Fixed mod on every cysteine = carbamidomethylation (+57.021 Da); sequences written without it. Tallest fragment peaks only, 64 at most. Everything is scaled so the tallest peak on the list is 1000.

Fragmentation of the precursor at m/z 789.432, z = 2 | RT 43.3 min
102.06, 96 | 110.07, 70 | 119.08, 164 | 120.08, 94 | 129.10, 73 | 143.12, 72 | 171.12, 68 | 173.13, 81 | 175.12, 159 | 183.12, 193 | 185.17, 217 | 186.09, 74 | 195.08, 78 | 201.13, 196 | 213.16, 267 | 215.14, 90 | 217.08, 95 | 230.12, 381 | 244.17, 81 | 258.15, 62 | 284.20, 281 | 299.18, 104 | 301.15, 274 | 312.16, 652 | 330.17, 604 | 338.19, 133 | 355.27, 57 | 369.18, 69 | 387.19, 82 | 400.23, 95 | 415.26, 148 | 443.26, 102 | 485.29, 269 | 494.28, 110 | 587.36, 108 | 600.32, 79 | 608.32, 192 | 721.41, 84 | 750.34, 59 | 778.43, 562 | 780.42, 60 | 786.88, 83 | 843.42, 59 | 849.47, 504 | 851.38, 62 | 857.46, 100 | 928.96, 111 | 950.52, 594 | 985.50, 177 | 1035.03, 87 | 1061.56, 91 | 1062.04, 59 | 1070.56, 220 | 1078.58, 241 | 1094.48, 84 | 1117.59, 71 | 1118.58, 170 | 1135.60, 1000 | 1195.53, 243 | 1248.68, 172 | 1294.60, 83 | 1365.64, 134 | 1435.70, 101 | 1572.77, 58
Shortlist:
* LSEIGQTAGLNGVYR	0.99
Monoisotopic mass: 1576.8209 Da | Order taken from the database: L1-S2, G12-V13
Peak identities: Imm-E (102.06); IG-CO internal (143.12); IG internal (171.12); a2 (173.13); y1 (175.12); b2-H2O (183.12); GQ internal (186.09); b2 (201.13); SE internal (217.08); QT internal (230.12); IGQ internal (299.18); QTA internal (301.15); b3-H2O (312.16); b3 (330.17); y2 (338.19); SEIG internal (387.19); IGQT internal (400.23); a4 (415.26); b4 (443.26); y4 (494.28); y5 (608.32); y6 (721.41); y7 (778.43); precursor-H2O 2+ (780.42); y8 (849.47); y9 (950.52); y10-NH3 (1061.56); y10 (1078.58); y11-H2O (1117.59); y11-NH3 (1118.58); y11 (1135.60); y12 (1248.68)

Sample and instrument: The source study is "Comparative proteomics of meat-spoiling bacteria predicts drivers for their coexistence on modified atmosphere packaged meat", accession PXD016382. Sample conditions: material: bacterial cells; medium: meat simulation medium; time: exponential growth phase. Digestion enzyme: trypsin. Tandem mass spectra were obtained on Q Exactive HF-X by means of HCD fragmentation.